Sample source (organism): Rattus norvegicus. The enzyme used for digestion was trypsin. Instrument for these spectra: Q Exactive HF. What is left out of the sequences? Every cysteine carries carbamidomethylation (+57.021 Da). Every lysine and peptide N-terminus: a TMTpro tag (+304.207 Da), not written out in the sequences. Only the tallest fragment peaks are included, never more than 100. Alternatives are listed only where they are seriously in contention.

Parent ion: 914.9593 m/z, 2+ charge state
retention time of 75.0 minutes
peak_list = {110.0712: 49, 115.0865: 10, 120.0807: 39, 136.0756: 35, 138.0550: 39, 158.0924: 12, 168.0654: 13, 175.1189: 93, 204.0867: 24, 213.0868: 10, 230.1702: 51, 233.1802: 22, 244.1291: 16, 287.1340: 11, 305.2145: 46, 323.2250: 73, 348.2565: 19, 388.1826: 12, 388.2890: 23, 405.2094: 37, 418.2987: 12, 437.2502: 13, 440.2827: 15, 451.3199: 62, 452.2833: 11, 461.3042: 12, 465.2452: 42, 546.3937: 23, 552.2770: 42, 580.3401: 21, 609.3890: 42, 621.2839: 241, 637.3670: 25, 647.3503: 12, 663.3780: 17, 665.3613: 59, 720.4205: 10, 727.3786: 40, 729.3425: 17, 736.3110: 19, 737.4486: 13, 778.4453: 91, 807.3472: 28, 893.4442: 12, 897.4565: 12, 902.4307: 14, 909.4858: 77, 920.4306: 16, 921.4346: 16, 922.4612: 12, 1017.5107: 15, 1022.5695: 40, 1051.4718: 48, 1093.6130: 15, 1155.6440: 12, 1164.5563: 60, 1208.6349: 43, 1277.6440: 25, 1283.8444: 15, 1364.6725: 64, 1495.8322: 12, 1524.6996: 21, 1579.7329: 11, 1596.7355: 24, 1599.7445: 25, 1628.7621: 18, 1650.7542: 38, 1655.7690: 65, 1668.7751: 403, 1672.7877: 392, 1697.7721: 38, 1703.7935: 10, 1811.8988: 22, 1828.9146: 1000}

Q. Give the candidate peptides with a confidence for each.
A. CSILMLADSETER, 99%

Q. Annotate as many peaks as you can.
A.
- 175.1189: y1
- 405.2094: y3
- 621.2839: y5
- 736.3110: y6
- 807.3472: y7
- 920.4306: y8
- 1051.4718: y9
- 1164.5563: y10
- 1277.6440: y11
- 1364.6725: y12
- 465.2452: b1
- 552.2770: b2
- 665.3613: b3
- 778.4453: b4
- 909.4858: b5
- 1022.5695: b6
- 1093.6130: b7
- 1208.6349: b8
- 158.0924: y1-NH3
- 287.1340: y2-NH3
- 388.1826: y3-NH3
- 647.3503: b3-H2O
- 437.2502: a1
- 637.3670: a3
- 1828.9146: parent
- 305.2145: tag ion
- 921.4346: y8+i

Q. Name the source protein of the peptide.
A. Serine/threonine-protein kinase MRCK alpha (Cdc42bpa, O54874), residues 1177 to 1189.

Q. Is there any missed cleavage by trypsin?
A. No site was missed.